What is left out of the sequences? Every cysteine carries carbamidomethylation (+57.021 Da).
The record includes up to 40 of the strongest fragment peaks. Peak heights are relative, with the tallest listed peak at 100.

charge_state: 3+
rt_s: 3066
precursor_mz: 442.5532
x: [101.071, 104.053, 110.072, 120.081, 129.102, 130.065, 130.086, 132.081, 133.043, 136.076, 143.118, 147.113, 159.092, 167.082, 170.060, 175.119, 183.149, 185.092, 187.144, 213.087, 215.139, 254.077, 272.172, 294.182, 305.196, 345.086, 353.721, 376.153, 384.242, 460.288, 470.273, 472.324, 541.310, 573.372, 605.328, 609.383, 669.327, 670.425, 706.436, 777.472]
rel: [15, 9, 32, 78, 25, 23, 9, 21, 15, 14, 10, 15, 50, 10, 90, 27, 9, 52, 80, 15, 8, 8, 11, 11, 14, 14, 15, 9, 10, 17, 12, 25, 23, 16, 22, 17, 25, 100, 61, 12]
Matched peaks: 175.119 y1 +R; 472.324 y4 +ALL; 609.383 y5 +H; 305.196 y5++; 706.436 y6 +P; 353.721 y6++; 777.472 y7 +A; 110.072 imm. H; 133.043 imm. C(cam); 159.092 imm. W
First choice: WDSCAPHALLR [99%]
Theoretical neutral mass: 1324.6346 Da
Mass error: +2.4 ppm
Explained intensity: 26%
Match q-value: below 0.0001
From protein: Inositol polyphosphate 1-phosphatase (inpp1, A0A8C4GEQ8)
Protein positions: 300-310
Taxon: Dicentrarchus labrax
Order not shown by the fragments: W1-C4, A8-L10

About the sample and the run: The sample analysed here came from Dicentrarchus labrax. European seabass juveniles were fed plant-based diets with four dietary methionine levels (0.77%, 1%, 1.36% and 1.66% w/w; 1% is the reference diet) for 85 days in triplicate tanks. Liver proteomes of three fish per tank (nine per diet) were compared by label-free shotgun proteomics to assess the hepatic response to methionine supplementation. Conditions of this sample: material: liver; time: 85 days of feeding. Digested with trypsin. Mass spectrometer used: Q Exactive.